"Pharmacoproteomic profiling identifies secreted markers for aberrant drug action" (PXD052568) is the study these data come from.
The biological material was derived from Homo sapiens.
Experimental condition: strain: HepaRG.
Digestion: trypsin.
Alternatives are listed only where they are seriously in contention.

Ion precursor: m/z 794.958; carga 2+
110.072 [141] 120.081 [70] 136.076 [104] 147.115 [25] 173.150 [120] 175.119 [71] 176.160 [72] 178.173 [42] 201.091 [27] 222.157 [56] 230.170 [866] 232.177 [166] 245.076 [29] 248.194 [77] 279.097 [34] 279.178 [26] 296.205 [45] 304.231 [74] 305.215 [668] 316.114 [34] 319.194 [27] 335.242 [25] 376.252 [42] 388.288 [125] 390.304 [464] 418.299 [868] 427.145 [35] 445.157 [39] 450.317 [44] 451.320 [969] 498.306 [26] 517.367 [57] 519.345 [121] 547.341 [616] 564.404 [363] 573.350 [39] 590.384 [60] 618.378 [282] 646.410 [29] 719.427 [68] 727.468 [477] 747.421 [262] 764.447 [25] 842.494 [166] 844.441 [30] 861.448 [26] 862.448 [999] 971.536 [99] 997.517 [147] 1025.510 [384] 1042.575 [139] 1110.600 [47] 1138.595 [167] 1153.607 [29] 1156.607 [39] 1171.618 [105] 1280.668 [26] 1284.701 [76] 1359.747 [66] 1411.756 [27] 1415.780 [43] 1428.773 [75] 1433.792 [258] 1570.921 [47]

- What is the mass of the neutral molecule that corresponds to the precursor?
  Neutral mass: 1587.901 Da; formula: (m/z − 1.00728) × 2.

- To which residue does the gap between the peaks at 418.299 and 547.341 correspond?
  A gap of 129.042 fits glutamate (E), residue mass 129.043.

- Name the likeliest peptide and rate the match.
  #1 [+304.2071]-LEAEDYLK[+304.2071] (secure)

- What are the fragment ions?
  451.32 -> y1 | 564.40 -> y2 | 727.47 -> y3 | 842.49 -> y4 | 971.54 -> y5 | 1042.58 -> y6 | 1171.62 -> y7 | 418.30 -> b1 | 547.34 -> b2 | 618.38 -> b3 | 747.42 -> b4 | 862.45 -> b5 | 1025.51 -> b6 | 1138.60 -> b7 | 1153.61 -> y7-H2O | 844.44 -> b5-H2O | 390.30 -> a1 | 519.35 -> a2 | 590.38 -> a3 | 719.43 -> a4 | 997.52 -> a6 | 1110.60 -> a7 | 245.08 -> internal ED | 279.10 -> internal DY | 316.11 -> internal AED | 445.16 -> internal EAED | 136.08 -> Y immonium | 305.22 -> cleaved tag

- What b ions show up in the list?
  b1, b2, b3, b4, b5, b6 and b7.